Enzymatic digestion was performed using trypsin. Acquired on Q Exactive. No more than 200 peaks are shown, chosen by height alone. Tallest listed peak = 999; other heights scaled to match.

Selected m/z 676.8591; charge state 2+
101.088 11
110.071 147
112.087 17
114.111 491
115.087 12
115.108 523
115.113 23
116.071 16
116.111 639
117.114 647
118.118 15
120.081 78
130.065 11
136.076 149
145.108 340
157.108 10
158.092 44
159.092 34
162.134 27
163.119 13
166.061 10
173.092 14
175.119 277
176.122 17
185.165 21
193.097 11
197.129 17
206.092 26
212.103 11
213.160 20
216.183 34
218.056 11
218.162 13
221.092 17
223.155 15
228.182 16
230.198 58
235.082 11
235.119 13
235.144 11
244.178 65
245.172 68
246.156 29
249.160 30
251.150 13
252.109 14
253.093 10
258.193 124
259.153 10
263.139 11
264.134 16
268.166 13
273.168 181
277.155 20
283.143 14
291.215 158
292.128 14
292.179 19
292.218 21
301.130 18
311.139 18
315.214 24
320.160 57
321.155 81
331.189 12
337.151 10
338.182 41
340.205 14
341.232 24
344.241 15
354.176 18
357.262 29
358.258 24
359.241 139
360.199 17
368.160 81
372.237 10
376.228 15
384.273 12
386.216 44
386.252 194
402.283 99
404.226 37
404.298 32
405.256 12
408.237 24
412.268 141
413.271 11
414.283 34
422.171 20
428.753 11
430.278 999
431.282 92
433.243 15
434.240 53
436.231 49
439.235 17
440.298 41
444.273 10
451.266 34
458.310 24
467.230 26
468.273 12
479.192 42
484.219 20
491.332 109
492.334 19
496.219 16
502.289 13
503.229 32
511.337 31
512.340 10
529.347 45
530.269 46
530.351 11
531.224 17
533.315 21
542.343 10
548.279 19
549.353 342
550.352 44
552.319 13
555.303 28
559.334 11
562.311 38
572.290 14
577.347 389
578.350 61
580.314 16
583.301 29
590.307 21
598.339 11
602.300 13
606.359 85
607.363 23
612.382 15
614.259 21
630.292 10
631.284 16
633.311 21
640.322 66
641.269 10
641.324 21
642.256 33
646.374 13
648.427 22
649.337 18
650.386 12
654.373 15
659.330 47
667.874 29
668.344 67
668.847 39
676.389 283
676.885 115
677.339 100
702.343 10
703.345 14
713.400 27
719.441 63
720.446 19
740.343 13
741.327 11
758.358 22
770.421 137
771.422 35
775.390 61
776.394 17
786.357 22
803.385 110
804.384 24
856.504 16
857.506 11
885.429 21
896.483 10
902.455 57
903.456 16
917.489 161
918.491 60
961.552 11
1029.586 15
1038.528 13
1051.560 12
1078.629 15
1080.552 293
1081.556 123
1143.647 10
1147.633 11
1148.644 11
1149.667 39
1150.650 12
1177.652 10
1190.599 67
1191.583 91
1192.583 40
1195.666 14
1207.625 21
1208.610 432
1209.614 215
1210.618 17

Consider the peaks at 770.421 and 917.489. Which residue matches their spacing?
The spacing of 147.068 matches phenylalanine (F), whose residue mass is 147.068.

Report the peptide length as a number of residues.
It has 9 residues.

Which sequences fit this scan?
(itraq4)-QYFGYVLYR
Confidence: almost certain, 99%
Lower-ranked matches: none close

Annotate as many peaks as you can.
reporter ion 117.114
reporter ion 116.111
reporter ion 115.108
reporter ion 114.111
whole tag 145.108
y8 1080.552
y1 175.119
b1 273.168
y7 917.489
imm. Y 136.076
y6 770.421
y8 isotope 1081.556
b5 803.385
internal YFG 368.160
y2-NH3 321.155
imm. F 120.081
a1 245.172
parent-NH3^2+ 668.344
b4 640.322
a5 775.390
y7 isotope 918.491
internal GYV 320.160
b6 902.455
y3-NH3 434.240
b2 436.231
y1-NH3 158.092
y2 338.182
parent-NH3^2+ isotope 668.847
y6 isotope 771.422
y3 451.266
b3 583.301
a3 555.303
y5 713.400
internal FGYV 467.230
a2 408.237
b5 isotope 804.384
reporter ion 115.113
b5-NH3 786.357
b4 isotope 641.324
b6-NH3 885.429
imm. R-NH3 112.087
y1 isotope 176.122
internal YFGY 531.224
a5 isotope 776.394
b6 isotope 903.456
internal GYVL 433.243
reporter ion isotope 118.118
y1-H2O 157.108

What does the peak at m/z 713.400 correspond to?
m/z 713.400: y5, the last 5 residues (YVLYR), charge 1+.

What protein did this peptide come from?
Beta-galactosidase (Glb1, P23780), residues 412 to 420; it is shared, with other genes numbering 2.

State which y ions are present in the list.
y1, y2, y3, y5, y6, y7 and y8.

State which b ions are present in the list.
b1, b2, b3, b4, b5 and b6.